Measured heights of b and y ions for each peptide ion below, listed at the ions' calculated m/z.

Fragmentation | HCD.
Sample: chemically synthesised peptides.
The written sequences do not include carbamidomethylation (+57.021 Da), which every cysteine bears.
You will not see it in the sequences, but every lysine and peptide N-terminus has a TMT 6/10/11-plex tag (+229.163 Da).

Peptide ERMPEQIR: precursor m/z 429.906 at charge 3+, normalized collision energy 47
[175.119,9999] (y(1))
[258.161,5898] (b(2)^2)
[288.203,1899] (y(2))
[323.681,1100] (b(3)^2)
[359.213,4899] (b(1))
[372.207,500] (b(4)^2)
[416.262,3701] (y(3))
[436.729,1899] (b(5)^2)
[515.314,500] (b(2))
[545.304,2700] (y(4))
[642.357,4899] (y(5))
[773.397,1100] (y(6))
[872.450,500] (b(5))

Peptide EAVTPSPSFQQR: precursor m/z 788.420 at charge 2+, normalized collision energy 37
[175.119,4799] (y(1))
[303.178,500] (y(2))
[359.213,6000] (b(1))
[430.250,7699] (b(2))
[529.318,7402] (b(3))
[578.305,700] (y(4))
[630.366,6899] (b(4))
[762.389,2400] (y(6))
[814.451,3100] (b(6))
[849.421,900] (y(7))
[946.474,9999] (y(8))
[998.536,1300] (b(8))
[1047.522,4599] (y(9))
[1145.604,600] (b(9))
[1146.590,2900] (y(10))
[1217.627,4399] (y(11))

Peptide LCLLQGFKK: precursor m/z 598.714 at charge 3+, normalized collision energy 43
[343.254,7900] (b(1))
[367.270,900] (y(2)^2)
[376.276,7299] (y(1))
[440.805,900] (y(3)^2)
[469.315,2700] (y(4)^2)
[503.285,9999] (b(2))
[533.345,2800] (y(5)^2)
[589.887,2800] (y(6)^2)
[616.369,7299] (b(3))
[646.429,1500] (y(7)^2)
[709.933,900] (b(8)^2)
[726.444,3701] (y(8)^2)
[729.453,4199] (b(4))
[733.534,1100] (y(2))
[857.512,2800] (b(5))
[880.602,700] (y(3))
[914.533,1600] (b(6))
[937.624,3401] (y(4))
[1061.602,800] (b(7))
[1065.682,1400] (y(5))
[1178.766,1000] (y(6))
[1291.850,200] (y(7))

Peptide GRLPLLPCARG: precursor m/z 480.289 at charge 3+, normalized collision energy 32
[222.150,2099] (b(2)^2)
[278.692,300] (b(3)^2)
[280.634,1600] (y(5)^2)
[303.178,300] (y(3))
[327.218,100] (b(4)^2)
[337.176,200] (y(6)^2)
[383.760,1500] (b(5)^2)
[440.303,3999] (b(6)^2)
[442.245,100] (y(8)^2)
[443.293,200] (b(2))
[463.208,800] (y(4))
[488.829,400] (b(7)^2)
[560.261,9999] (y(5))
[568.844,2400] (b(8)^2)
[604.363,1400] (b(9)^2)
[673.345,2300] (y(6))
[766.514,400] (b(5))
[786.429,600] (y(7))
[879.598,400] (b(6))
[883.482,2400] (y(8))
[996.566,400] (y(9))

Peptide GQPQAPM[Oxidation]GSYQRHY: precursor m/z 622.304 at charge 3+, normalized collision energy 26
[182.081,300] (y(1))
[319.140,400] (y(2))
[383.685,200] (y(5)^2)
[415.250,2600] (b(2))
[427.201,200] (y(6)^2)
[455.712,300] (y(7)^2)
[475.241,200] (y(3))
[577.756,9999] (y(9)^2)
[603.300,400] (y(4))
[613.275,1999] (y(10)^2)
[640.362,2400] (b(4))
[711.399,6401] (b(5))
[725.830,200] (y(12)^2)
[766.363,400] (y(5))
[773.885,600] (b(12)^2)
[842.415,200] (b(13)^2)
[853.395,200] (y(6))
[910.417,900] (y(7))
[1057.452,200] (y(8))
[1154.505,1600] (y(9))
[1225.542,300] (y(10))

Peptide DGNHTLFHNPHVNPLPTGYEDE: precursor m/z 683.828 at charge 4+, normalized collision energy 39
[148.060,9701] (y(1))
[263.087,8300] (y(2))
[327.164,3501] (b(4)^2)
[345.197,2800] (b(1))
[377.688,5698] (b(5)^2)
[392.130,100] (y(3))
[402.219,400] (b(2))
[422.546,1400] (b(9)^3)
[434.230,2099] (b(6)^2)
[454.897,400] (b(10)^3)
[500.583,2500] (b(11)^3)
[507.764,1200] (b(7)^2)
[516.262,2700] (b(3))
[533.606,1500] (b(12)^3)
[571.620,9999] (b(13)^3)
[576.293,2300] (b(8)^2)
[603.971,2800] (b(14)^3)
[633.315,7402] (b(9)^2)
[641.666,300] (b(15)^3)
[653.320,1600] (b(4))
[681.841,1899] (b(10)^2)
[750.371,3501] (b(11)^2)
[754.368,1200] (b(5))
[799.905,1100] (b(12)^2)
[810.315,300] (y(7))
[856.926,2800] (b(13)^2)
[867.452,1300] (b(6))
[905.453,700] (b(14)^2)
[961.995,500] (b(15)^2)
[1014.521,1800] (b(7))
[1151.579,800] (b(8))
[1265.622,1500] (b(9))